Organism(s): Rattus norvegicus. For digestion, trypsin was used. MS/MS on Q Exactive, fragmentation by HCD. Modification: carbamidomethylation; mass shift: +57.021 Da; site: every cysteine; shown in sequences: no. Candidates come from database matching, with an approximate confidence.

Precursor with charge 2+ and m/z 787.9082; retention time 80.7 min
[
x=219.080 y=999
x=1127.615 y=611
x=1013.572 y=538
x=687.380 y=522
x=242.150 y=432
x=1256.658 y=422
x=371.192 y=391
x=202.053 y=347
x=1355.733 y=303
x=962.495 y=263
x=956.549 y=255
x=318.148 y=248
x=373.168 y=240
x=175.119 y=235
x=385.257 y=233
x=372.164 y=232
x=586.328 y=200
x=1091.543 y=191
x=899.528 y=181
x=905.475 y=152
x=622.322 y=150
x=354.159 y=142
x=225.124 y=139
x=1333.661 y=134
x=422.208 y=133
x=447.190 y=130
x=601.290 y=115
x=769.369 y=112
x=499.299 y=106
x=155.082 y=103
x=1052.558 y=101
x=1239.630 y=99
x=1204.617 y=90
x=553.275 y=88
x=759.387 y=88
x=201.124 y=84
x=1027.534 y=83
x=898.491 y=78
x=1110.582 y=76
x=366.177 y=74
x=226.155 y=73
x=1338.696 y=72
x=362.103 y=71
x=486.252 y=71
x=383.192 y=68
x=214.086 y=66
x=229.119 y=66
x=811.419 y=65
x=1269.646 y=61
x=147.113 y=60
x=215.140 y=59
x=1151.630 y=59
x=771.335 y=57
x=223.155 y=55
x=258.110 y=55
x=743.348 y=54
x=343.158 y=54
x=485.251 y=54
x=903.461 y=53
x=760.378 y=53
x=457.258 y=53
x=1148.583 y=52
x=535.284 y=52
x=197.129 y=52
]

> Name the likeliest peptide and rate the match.
LQEIEGPSVSIM(+15.99)QK (prob. 99%)

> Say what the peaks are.
147.11 is y1, 225.12 is b2-NH3, 242.15 is b2, 354.16 is b3-NH3, 371.19 is b3, 422.21 is y3, 535.28 is y4, 622.32 is y5, 905.48 is y8, 962.50 is y9, 1027.53 is y10-CH4SO, 1091.54 is y10, 1204.62 is y11, 1333.66 is y12
Apparently also in the isolation window: AM(+15.99)VENGGLVTSNPLR/2 at m/z 787.40, with 175.12 is y1, 219.08 is b2, 318.15 is b3, 385.26 is y3, 447.19 is b4, 499.30 is y4, 586.33 is y5, 687.38 is y6, 899.53 is y8, 956.55 is y9, 1013.57 is y10, 1127.62 is y11, 1256.66 is y12, 1355.73 is y13